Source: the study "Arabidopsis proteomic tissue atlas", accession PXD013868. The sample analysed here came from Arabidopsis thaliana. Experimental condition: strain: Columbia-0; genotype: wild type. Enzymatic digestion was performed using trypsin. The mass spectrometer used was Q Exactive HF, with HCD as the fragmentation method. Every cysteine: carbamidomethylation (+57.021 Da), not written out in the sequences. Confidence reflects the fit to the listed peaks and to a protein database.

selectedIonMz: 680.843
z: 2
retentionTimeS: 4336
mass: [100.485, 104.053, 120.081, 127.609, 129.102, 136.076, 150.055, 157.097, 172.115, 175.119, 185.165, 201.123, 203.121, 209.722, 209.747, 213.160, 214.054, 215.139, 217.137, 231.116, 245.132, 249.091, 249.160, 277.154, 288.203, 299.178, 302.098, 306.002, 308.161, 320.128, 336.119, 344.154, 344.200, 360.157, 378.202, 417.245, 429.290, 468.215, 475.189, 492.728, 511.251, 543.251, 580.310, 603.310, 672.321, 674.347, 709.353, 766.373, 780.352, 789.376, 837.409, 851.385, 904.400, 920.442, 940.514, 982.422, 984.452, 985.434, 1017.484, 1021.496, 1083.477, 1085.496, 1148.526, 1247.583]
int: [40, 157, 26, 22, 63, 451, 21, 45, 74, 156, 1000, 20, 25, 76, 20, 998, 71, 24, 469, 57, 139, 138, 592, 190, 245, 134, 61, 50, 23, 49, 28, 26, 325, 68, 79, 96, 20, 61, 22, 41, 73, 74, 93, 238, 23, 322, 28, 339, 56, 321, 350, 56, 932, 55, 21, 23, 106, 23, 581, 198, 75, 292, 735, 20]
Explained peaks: 175.12: y1 | 288.20: y2 | 417.25: y3 | 603.31: y5 | 674.35: y6 | 789.38: y7 | 904.40: y8 | 1017.48: y9 | 1148.53: y10 | 1247.58: y11 | 213.16: b2 | 344.20: b3 | 185.17: a2 | 203.12: internal-VM-28 | 217.14: internal-MI-28 | 231.12: internal-VM | 245.13: internal-MI | 302.10: internal-DDA | 360.16: internal-MID | 475.19: internal-MIDD | 104.05: immonium M
Top candidate: LVMIDDAGEEIR (very strong)
Mods: none | Elemental formula: C57H97N15O21S | Theoretical neutral mass: 1359.6704 Da | Share of listed intensity explained: 62% | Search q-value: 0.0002
Another precursor seems to contribute: YITM[Oxidation]AGEYELR (2+, m/z 681.32): 277.15: b2 | 378.20: b3 | 580.31: y4 | 709.35: y5 | 766.37: y6 | 837.41: y7 | 1085.50: y9